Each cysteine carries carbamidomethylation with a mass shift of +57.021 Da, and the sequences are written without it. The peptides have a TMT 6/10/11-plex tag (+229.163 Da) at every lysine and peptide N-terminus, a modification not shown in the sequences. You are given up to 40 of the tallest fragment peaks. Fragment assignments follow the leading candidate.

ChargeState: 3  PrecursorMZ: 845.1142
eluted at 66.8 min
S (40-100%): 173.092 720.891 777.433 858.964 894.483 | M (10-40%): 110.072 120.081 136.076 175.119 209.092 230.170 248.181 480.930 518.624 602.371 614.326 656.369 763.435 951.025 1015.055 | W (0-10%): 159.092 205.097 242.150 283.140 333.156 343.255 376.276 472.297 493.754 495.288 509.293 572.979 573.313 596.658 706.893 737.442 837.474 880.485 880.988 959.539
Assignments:
173.092 → y2
343.255 → b1
472.297 → b2
656.369 → b7++
720.891 → b8++
777.433 → b9++
858.964 → b10++
894.483 → b11++
951.025 → b12++
1015.055 → b13++
283.140 → y3-H2O
205.097 → internal FG
242.150 → internal LQ
333.156 → internal QFG
110.072 → Imm-H
120.081 → Imm-F
136.076 → Imm-Y
230.170 → intact tag
Top hit: IETHKEDELYALQFGQPG [very strong]
PTMs: only the fixed ones | Precursor mass error: -2.3 ppm | Explained intensity: 68% | Backbone bonds with an ion: 10 of 17 | Order not fixed by the main ion series: T3-D7, F14-Q16, P17-G18

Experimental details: The sample originates from Synechococcus elongatus PCC 7942 = FACHB-805. Acetone precipitation, TFE-assisted reduction/alkylation, trypsin/LysC digestion, C18 StageTip cleanup, TMT labelling and pooling; nanoLC C18 125-min gradient on Q Exactive HF-X, top-15 HCD DDA. Sample conditions: strain: PCC 7942; method: TMT labelling, nanoLC-MS/MS Q Exactive HF-X, HCD DDA; mixed conditions: uninduced, 2 h induced, 4 h induced degron system (3 replicates each). Proteolytic enzyme: trypsin.